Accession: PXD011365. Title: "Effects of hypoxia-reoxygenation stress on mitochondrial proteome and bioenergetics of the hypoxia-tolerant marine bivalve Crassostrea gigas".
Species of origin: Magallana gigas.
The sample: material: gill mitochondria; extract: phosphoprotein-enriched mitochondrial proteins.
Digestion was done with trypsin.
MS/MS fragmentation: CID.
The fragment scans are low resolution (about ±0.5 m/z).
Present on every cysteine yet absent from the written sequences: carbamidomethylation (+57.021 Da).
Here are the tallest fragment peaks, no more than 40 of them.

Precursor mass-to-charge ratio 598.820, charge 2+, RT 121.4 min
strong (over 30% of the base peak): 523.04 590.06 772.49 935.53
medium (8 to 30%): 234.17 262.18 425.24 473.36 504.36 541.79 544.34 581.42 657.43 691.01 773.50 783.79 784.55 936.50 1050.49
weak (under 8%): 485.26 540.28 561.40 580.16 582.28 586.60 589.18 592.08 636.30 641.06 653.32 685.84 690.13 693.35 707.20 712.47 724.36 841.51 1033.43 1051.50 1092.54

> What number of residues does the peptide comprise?
The peptide is 10 residues long.

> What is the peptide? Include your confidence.
NFYDIANLVK [99%]

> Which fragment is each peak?
935.53,y8
772.49,y7
590.06,precursor-H2O^2+
936.50,y8 isotope
234.17,a2
262.18,b2
544.34,y5
425.24,b3
1050.49,b9
541.79,y9^2+
473.36,y4
773.50,y7 isotope
657.43,y6
653.32,b5
724.36,b6
540.28,b4
1051.50,b9 isotope
1033.43,b9-NH3
636.30,b5-NH3

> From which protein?
Peroxisomal membrane protein 11B (CGI_10013395, K1Q1M9), residues 141 to 150.

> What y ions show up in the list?
y4, y5, y6, y7, y8 and y9.

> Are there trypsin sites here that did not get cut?
No, none.